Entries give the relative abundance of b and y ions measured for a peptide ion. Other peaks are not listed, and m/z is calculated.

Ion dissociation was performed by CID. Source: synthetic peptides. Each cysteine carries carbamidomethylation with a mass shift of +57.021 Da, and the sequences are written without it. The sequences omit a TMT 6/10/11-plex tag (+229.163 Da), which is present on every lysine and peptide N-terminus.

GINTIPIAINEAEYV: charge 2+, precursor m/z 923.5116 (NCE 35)
615.366	2	b4+
724.315	6	y6+
728.450	100	b5+
837.399	2	y7+
908.436	3	y8+
938.587	7	b7+
1009.624	3	b8+
1118.573	71	y10+
1122.708	12	b9+
1236.751	1	b10+
1365.794	1	b11+
1436.831	1	b12+
1565.874	1	b13+

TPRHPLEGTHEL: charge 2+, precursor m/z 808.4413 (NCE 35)
331.218	9	b1+
398.203	6	y3+
466.287	1	b6++
499.251	2	y4+
516.759	2	y9++
530.809	13	b7++
556.273	10	y5+
559.319	2	b8++
584.372	7	b3+
609.843	4	b9++
643.336	7	y11++
678.373	46	b10++
685.315	5	y6+
721.431	18	b4+
742.894	100	b11++
798.399	2	y7+
895.452	15	y8+
931.568	8	b6+
1032.511	4	y9+
1060.610	22	b7+
1117.632	2	b8+
1218.679	6	b9+
1285.665	20	y11+

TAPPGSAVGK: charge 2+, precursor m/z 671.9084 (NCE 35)
331.218	28	b1+
374.232	13	y6++
376.276	4	y1+
402.255	52	b2+
422.758	5	y7++
433.297	20	y2+
471.285	59	y8++
499.308	3	b3+
506.803	1	y9++
532.366	9	y3+
603.403	8	y4+
653.382	4	b5+
690.435	4	y5+
740.414	4	b6+
747.456	12	y6+
811.451	5	b7+
844.509	24	y7+
910.520	7	b8+
941.562	100	y8+
967.541	2	b9+
1012.599	18	y9+

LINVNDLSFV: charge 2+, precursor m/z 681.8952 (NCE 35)
265.155	38	y2+
343.254	15	b1+
352.187	23	y3+
456.338	23	b2+
580.298	15	y5+
669.450	15	b4+
783.493	15	b5+
898.520	31	b6+
907.452	38	y8+
1011.604	69	b7+
1098.636	100	b8+

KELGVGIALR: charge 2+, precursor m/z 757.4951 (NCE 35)
288.203	2	y2+
359.240	4	y3+
472.324	4	y4+
493.326	14	b5++
521.837	67	b6++
529.346	10	y5+
578.379	43	b7++
587.428	26	b1+
613.897	100	b8++
628.414	6	y6+
670.439	31	b9++
685.436	20	y7+
716.471	40	b2+
798.520	44	y8+
829.555	11	b3+
886.576	14	b4+
927.562	28	y9+
985.645	15	b5+
1042.666	14	b6+
1155.750	16	b7+
1226.787	21	b8+
1339.871	32	b9+

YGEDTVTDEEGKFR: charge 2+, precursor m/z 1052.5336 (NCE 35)
322.187	1	y2+
393.234	7	b1+
450.255	4	b2+
579.298	17	b3+
605.817	2	y8++
655.351	3	y9++
679.445	3	y3+
694.325	93	b4+
705.875	24	y10++
736.467	48	y4+
763.388	10	y11++
795.372	18	b5+
827.910	2	y12++
856.420	5	y13++
865.509	23	y5+
891.944	18	b12++
894.441	16	b6+
965.478	14	b13++
994.552	100	y6+
995.488	44	b7+
1109.579	12	y7+
1110.515	94	b8+
1210.627	18	y8+
1239.558	12	b9+
1309.695	9	y9+
1368.600	24	b10+
1410.743	59	y10+
1525.770	12	y11+
1654.812	1	y12+
1711.834	11	y13+
1782.880	2	b12+
1929.948	6	b13+

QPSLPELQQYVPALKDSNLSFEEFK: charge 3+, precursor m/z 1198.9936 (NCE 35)
358.229	7	b1+
376.276	7	y1+
455.282	1	b2+
523.344	7	y2+
542.314	6	b3+
652.387	5	y3+
655.398	25	b4+
752.450	3	b5+
781.429	7	y4+
881.493	13	b6+
901.490	5	y11++
928.498	5	y5+
958.032	7	y12++
993.551	4	y13++
994.577	8	b7+
1015.530	10	y6+
1042.077	74	y14++
1076.133	12	b15++
1091.612	23	y15++
1122.636	13	b8+
1128.614	7	y7+
1133.646	49	b16++
1173.143	11	y16++
1177.162	24	b17++
1234.183	9	b18++
1237.173	6	y17++
1242.657	3	y8+
1250.694	8	b9+
1290.725	10	b19++
1301.202	6	y18++
1329.689	28	y9+
1334.242	6	b20++
1357.744	8	y19++
1413.758	11	b10+
1422.265	5	y20++
1444.716	10	y10+
1470.792	38	y21++
1472.297	12	b22++
1512.826	26	b11+
1527.334	6	y22++
1536.818	8	b23++
1610.353	21	b24++
1619.376	100	y24++
1680.916	5	b13+
1794.000	3	b14+
1801.974	5	y11+
1915.058	2	y12+

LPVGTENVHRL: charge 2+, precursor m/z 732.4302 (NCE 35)
343.254	33	b1+
425.262	2	y3+
524.330	2	y4+
539.375	3	b3+
561.307	6	y10++
588.832	2	b9++
596.397	2	b4+
638.373	10	y5+
666.883	24	b10++
697.445	2	b5+
767.416	1	y6+
826.487	6	b6+
868.464	2	y7+
925.485	7	y8+
940.530	3	b7+
1024.553	2	y9+
1039.599	5	b8+
1121.606	100	y10+
1176.657	2	b9+

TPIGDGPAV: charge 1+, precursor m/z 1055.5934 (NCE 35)
331.218	4	b1+
515.246	1	y6+
541.355	6	b3+
598.376	2	b4+
713.403	100	b5+
725.383	24	y8+
770.425	8	b6+
867.477	1	b7+
938.514	9	b8+

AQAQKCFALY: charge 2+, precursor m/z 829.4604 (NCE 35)
301.207	4	b1+
429.266	7	b2+
493.313	8	b5++
500.303	7	b3+
573.329	16	b6++
628.362	6	b4+
646.863	31	b7++
673.301	3	y5+
679.360	1	y9++
682.381	100	b8++
738.924	99	b9++
985.620	3	b5+
1030.559	7	y6+
1145.650	1	b6+
1158.618	3	y7+
1229.655	6	y8+
1357.714	6	y9+

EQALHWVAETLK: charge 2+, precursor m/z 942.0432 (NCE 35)
359.213	19	b1+
376.276	52	y1+
445.281	1	y6++
487.271	34	b2+
489.360	18	y2+
497.769	9	b6++
547.303	6	b7++
558.308	64	b3+
582.822	5	b8++
590.407	43	y3+
606.851	3	y8++
647.343	3	b9++
663.393	2	y9++
671.393	80	b4+
697.867	1	b10++
698.911	5	y10++
719.450	32	y4+
754.409	18	b11++
762.940	24	y11++
790.487	94	y5+
808.451	88	b5+
889.556	74	y6+
994.531	40	b6+
1075.635	100	y7+
1093.599	53	b7+
1164.636	26	b8+
1212.694	82	y8+
1293.679	32	b9+
1325.778	24	y9+
1394.727	8	b10+
1396.815	13	y10+
1507.811	18	b11+
1524.874	11	y11+

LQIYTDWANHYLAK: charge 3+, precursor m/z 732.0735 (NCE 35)
343.254	19	b1+
376.276	57	y1+
430.763	11	y5++
447.313	57	y2+
471.313	16	b2+
487.785	14	y6++
523.303	5	y7++
560.397	100	y3+
584.397	14	b3+
616.343	78	y8++
723.460	76	y4+
724.380	19	y10++
736.380	30	b10++
747.460	11	b4+
805.912	8	y11++
817.912	35	b11++
848.508	8	b5+
860.519	24	y5+
862.454	8	y12++
874.454	38	b12++
909.972	19	b13++
926.483	14	y13++
963.535	76	b6+
974.562	14	y6+
1045.599	5	y7+
1149.614	8	b7+
1220.651	16	b8+
1334.694	24	b9+

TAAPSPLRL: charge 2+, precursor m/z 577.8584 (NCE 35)
288.203	3	y2+
331.218	16	b1+
401.287	3	y3+
402.255	27	b2+
473.292	58	b3+
498.340	23	y4+
512.311	100	b8++
570.345	33	b4+
585.372	1	y5+
657.377	46	b5+
682.425	54	y6+
753.462	25	y7+
754.430	12	b6+
824.499	33	y8+
867.514	15	b7+